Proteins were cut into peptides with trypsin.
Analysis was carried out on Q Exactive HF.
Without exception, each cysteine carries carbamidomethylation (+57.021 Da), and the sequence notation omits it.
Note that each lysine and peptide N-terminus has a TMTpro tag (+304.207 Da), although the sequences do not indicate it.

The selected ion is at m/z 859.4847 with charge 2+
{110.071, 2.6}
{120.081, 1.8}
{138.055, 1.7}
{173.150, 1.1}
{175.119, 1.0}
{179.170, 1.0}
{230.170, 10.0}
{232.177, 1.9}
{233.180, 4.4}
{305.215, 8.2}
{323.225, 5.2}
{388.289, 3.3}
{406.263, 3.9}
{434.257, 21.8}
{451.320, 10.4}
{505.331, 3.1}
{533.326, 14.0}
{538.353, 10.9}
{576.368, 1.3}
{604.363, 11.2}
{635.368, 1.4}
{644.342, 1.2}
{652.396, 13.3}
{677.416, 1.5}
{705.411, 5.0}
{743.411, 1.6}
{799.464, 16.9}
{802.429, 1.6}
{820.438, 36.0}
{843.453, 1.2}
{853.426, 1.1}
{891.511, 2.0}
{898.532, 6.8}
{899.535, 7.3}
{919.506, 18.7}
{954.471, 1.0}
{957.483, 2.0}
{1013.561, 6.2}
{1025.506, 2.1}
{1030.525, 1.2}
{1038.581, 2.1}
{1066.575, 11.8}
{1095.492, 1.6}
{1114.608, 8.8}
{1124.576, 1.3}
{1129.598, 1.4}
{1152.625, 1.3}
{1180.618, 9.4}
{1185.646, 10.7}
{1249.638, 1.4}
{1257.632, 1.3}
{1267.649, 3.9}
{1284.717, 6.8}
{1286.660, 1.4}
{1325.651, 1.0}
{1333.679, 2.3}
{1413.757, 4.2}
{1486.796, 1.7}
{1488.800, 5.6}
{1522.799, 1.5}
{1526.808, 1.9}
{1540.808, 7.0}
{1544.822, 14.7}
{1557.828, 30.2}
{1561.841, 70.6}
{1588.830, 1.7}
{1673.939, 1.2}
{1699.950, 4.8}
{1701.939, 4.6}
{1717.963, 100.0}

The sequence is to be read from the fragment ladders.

The precursor ion at m/z 859.4847 carries charge 2+, so its neutral mass is 1716.955 Da.

y series, read from the C-terminus, starting from water plus a proton (19.018):
y1 451.320: +432.302 = K(+304.21)
y2 538.353: +87.033 = S
y3 652.396: +114.043 = N
y4 799.464: +147.068 = F
y5 898.532: +99.068 = V
y6 1013.561: +115.029 = D
y7 1114.608: +101.047 = T
y8 1185.646: +71.038 = A
y9 1284.717: +99.071 = V
Gap between the last y ion and the whole peptide (MH+): 433.25 = E with the terminal +304.21

The b-ion series, read from the N-terminus, with a start of 1.007 (one proton):
b1 434.257: +433.250 = E with the terminal +304.21
b2 533.326: +99.069 = V
b3 604.363: +71.037 = A
b4 705.411: +101.048 = T
b5 820.438: +115.027 = D
b6 919.506: +99.068 = V
b7 1066.575: +147.069 = F
b8 1180.618: +114.043 = N
b9 1267.649: +87.031 = S
Subtract the last b ion from the whole peptide (MH+, less water): 432.30 = K(+304.21)

Peptide matched to the spectrum: EVATDVFNSK, computed mass 1716.954 Da.

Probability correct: 99%
Fragment ions: 120.081 [imm F] | 305.215 [whole tag] | 406.263 [a1+] | 434.257 [b1+] | 451.320 [y1+] | 505.331 [a2+] | 533.326 [b2+] | 538.353 [y2+] | 576.368 [a3+] | 604.363 [b3+] | 635.368 [y3-NH3+] | 652.396 [y3+] | 677.416 [a4+] | 705.411 [b4+] | 799.464 [y4+] | 802.429 [b5-H2O+] | 820.438 [b5+] | 891.511 [a6+] | 898.532 [y5+] | 899.535 [y5+ M+1] | 919.506 [b6+] | 1013.561 [y6+] | 1038.581 [a7+] | 1066.575 [b7+] | 1114.608 [y7+] | 1152.625 [a8+] | 1180.618 [b8+] | 1185.646 [y8+] | 1249.638 [b9-H2O+] | 1267.649 [b9+] | 1284.717 [y9+] | 1717.963 [precursor+]